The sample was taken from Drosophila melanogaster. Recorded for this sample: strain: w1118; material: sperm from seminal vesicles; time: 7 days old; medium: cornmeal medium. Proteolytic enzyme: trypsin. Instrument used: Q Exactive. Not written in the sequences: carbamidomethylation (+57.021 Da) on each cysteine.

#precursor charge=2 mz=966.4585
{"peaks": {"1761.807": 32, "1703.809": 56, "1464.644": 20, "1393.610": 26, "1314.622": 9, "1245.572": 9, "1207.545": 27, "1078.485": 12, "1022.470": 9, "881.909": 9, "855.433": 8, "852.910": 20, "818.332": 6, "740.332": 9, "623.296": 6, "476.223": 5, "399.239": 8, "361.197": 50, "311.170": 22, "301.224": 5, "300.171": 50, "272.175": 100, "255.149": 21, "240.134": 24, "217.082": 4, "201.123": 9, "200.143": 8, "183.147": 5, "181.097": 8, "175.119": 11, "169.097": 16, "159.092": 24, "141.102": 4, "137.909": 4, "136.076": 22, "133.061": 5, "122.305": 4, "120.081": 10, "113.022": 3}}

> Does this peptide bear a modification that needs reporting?
No.

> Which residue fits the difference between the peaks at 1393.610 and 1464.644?
The peaks are 71.034 apart, matching alanine (A) with residue mass 71.037.

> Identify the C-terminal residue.
Arginine, R.

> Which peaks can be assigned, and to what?
175.119 y_1
361.197 y_2
476.223 y_3
623.296 y_4
1078.485 y_8
1207.545 y_9
1393.610 y_10
1464.644 y_11
1703.809 y_14
201.123 a_2
240.134 internal PAA
311.170 internal PAAA
120.081 Imm-F
159.092 Imm-W

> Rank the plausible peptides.
DIPAAAWENNNIFDWR (prob. 0.99)

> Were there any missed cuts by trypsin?
No site was missed.

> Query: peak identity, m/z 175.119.
The peak at m/z 175.119 is assigned to y_1, which represents the last residue (R), charge 1+.